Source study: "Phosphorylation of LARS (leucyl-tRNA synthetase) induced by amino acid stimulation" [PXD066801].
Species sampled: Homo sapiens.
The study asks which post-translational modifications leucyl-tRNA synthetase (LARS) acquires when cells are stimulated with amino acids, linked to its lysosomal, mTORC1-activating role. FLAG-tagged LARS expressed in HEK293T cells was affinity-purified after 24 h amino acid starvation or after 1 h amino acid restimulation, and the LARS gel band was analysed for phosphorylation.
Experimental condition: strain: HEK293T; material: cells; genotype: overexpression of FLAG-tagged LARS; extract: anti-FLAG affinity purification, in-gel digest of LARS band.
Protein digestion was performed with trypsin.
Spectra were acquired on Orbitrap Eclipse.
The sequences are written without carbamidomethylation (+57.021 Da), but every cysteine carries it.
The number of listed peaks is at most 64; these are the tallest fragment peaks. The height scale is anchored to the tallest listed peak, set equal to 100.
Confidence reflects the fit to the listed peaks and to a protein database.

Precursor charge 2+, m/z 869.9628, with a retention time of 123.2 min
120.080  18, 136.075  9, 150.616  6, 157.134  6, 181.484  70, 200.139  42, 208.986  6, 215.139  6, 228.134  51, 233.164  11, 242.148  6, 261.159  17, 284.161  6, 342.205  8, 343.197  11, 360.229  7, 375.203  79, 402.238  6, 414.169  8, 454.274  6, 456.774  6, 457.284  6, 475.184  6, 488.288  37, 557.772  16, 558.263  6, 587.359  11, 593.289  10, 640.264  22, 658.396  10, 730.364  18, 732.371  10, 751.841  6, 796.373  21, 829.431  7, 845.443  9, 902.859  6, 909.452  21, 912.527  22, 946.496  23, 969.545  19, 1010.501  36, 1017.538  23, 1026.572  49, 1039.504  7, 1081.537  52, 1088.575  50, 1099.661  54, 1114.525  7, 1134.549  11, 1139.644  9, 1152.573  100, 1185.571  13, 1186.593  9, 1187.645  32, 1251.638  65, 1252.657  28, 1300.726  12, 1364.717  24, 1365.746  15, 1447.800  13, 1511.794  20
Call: NIFLVAATLRPETM[+15.9949]F, 99%
PTMs: oxidation on M14; Formula: C80H127N19O22S; Protein match: Leucine--tRNA ligase, cytoplasmic (LARS1, Q9P2J5); Residues: 286-300; Taxon: Homo sapiens; Observed mass: 1737.911 Da; Termini: one end was not made by the enzyme; Order not fixed by the main ion series: N1-I2, P11-E12, T13-F15
Annotation: 120.080 (imm. F), 200.139 (a2), 215.139 (int(TL)), 228.134 (b2), 233.164 (int(IF-CO)), 242.148 (int(VAA)), 261.159 (int(IF)), 343.197 (int(VAAT)), 360.229 (int(FLV)), 375.203 (b3), 414.169 (y3), 475.184 (int(PETM[+15.9949])), 488.288 (b4), 587.359 (b5), 640.264 (y5), 658.396 (b6), 732.371 (y6-CH4SO), 796.373 (y6), 909.452 (y7), 946.496 (y8-CH4SO), 1010.501 (y8), 1017.538 (y9-CH4SO), 1081.537 (y9), 1088.575 (y10-CH4SO), 1099.661 (b10), 1134.549 (y10-H2O), 1152.573 (y10), 1187.645 (y11-CH4SO), 1251.638 (y11), 1300.726 (y12-CH4SO), 1364.717 (y12), 1447.800 (y13-CH4SO), 1511.794 (y13)